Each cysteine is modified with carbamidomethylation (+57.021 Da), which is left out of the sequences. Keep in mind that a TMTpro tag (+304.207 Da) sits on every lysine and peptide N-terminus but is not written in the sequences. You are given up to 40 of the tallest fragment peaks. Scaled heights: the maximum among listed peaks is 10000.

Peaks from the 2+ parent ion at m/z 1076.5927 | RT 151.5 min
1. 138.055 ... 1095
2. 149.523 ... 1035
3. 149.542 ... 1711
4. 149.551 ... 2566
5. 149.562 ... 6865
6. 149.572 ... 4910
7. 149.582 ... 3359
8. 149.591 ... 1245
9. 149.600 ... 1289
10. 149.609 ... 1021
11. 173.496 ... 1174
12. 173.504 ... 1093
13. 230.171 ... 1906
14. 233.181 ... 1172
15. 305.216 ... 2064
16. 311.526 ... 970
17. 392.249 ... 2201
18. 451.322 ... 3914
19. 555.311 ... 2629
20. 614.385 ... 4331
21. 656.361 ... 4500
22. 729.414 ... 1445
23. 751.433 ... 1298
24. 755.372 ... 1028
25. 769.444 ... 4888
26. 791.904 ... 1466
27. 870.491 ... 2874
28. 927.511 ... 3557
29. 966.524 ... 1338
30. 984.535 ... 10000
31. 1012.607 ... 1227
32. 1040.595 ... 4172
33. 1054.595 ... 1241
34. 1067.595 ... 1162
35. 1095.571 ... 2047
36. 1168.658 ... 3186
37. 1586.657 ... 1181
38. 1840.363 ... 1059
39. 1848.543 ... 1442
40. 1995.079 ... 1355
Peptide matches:
1) SYTITGLQPGTDYK [very strong, 99%]
Elemental formula: C85[13C]14H156N18[15N]4O30
Backbone bonds with an ion: 11 of 13
Measured neutral mass: 2151.171 Da
Order not shown by the fragments: P9-T11
Identified fragments: y1 at 451.322 | y2 at 614.385 | y3 at 729.414 | y6 at 984.535 | b1 at 392.249 | b2 at 555.311 | b3 at 656.361 | b4 at 769.444 | b5 at 870.491 | b6 at 927.511 | b7 at 1040.595 | b8 at 1168.658 | y6-18 at 966.524 | y7-17 at 1095.571 | b4-18 at 751.433 | a7 at 1012.607 | precursor-18(2+) at 1067.595 | tag ion at 305.216

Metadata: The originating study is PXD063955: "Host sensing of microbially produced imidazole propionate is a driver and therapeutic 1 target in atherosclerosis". Species sampled: Mus musculus. Cells lysed in 2% SDS/TCEP buffer with protease and phosphatase inhibitors, boiled, clarified; protein digested and analysed by LC-MS/MS on an Orbitrap Fusion, likely isobaric-labelled multiplexes with peptide fractions. Enzymatic digestion was performed using trypsin. Measured on Orbitrap Fusion (HCD).